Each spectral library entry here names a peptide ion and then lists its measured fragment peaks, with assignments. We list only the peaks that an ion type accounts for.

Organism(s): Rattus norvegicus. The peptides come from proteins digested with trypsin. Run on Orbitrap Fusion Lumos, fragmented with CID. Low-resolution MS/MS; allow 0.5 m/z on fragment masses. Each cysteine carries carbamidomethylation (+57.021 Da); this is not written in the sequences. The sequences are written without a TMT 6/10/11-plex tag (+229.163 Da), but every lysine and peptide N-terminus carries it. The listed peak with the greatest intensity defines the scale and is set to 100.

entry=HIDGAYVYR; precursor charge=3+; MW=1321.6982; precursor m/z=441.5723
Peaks
[136.08] 9 = Y immonium
[175.18] 9 = y1
[240.67] 5 = b2++
[298.28] 94 = b3++
[300.80] 24 = y4++
[326.75] 78 = b4++
[336.39] 3 = y5++
[338.22] 40 = y2
[353.34] 30 = b5-H2O++
[362.25] 70 = b5++
[367.21] 56 = b1
[368.17] 7 = b1 iso1
[434.67] 12 = b6-H2O++
[435.62] 100 = precursor-H2O+++
[437.23] 41 = y3
[438.22] 2 = y3 iso1
[478.82] 5 = y8++
[480.27] 11 = b2
[493.38] 5 = b7++
[595.32] 7 = b3
[600.31] 85 = y4
[601.31] 21 = y4 iso1
[652.31] 7 = b4
[653.28] 2 = b4 iso1
[671.30] 9 = y5
[705.36] 10 = b5-H2O
[706.37] 2 = b5-H2O iso1
[723.39] 31 = b5
[724.33] 8 = b5 iso1
[728.33] 44 = y6
[729.31] 11 = y6 iso1
[843.40] 16 = y7
[844.46] 7 = y7 iso1
[886.46] 3 = b6
Assignment confidence: confident, 99%